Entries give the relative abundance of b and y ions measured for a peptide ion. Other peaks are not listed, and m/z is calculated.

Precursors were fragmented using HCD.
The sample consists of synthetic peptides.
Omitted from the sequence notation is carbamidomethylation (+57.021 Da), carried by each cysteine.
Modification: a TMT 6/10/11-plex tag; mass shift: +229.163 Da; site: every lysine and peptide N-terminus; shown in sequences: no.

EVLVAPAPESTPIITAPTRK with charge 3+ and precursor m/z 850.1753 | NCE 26
359.213; 120 [b1+] / 365.742; 10 [y4++] / 376.276; 30 [y1+] / 401.261; 30 [y5++] / 451.785; 20 [y6++]
458.281; 170 [b2+] / 508.327; 20 [y7++] / 571.365; 230 [b3+] / 613.395; 230 [y9++] / 670.434; 430 [b4+]
707.435; 100 [y11++] / 730.477; 50 [y4+] / 741.471; 720 [b5+] / 801.514; 30 [y5+] / 820.483; 330 [y13++]
856.001; 30 [y14++] / 902.562; 50 [y6+] / 904.528; 1000 [y15++] / 909.561; 170 [b7+] / 940.046; 440 [y16++]
989.580; 130 [y17++] / 1046.122; 100 [y18++] / 1095.657; 50 [y19++] / 1225.783; 80 [y9+] / 1323.736; 30 [b11+]

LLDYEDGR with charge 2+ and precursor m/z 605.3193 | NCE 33
175.119; 150 [y1+] / 232.140; 1000 [y2+] / 343.254; 170 [b1+] / 347.167; 100 [y3+] / 456.338; 80 [b2+]
571.365; 450 [b3+] / 639.273; 330 [y5+] / 734.429; 100 [b4+] / 754.300; 50 [y6+] / 863.471; 120 [b5+]
867.384; 110 [y7+] / 978.498; 560 [b6+] / 1035.520; 70 [b7+]

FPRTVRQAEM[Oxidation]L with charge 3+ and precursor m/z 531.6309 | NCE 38
132.102; 909 [y1+] / 279.137; 182 [y2+] / 315.700; 954 [b3++] / 366.224; 182 [b4++] / 377.239; 1000 [b1+]
415.758; 91 [b5++] / 493.809; 636 [b6++] / 557.838; 91 [b7++] / 593.356; 182 [b8++] / 608.827; 136 [y10++]
657.878; 500 [b9++] / 963.493; 45 [y8+]

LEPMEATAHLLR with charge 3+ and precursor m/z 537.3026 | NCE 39
175.119; 210 [y1+] / 269.677; 240 [y4++] / 288.203; 110 [y2+] / 305.195; 70 [y5++] / 343.254; 180 [b1+]
355.719; 50 [y6++] / 391.238; 40 [y7++] / 401.287; 220 [y3+] / 472.297; 1000 [b2+] / 538.346; 280 [y4+]
569.350; 230 [b3+] / 605.310; 10 [b9++] / 609.383; 220 [y5+] / 700.390; 300 [b4+] / 710.431; 200 [y6+]
781.468; 170 [y7+] / 829.433; 180 [b5+] / 900.470; 50 [b6+] / 910.510; 110 [y8+] / 1001.518; 20 [b7+]
1041.551; 20 [y9+] / 1072.555; 20 [b8+]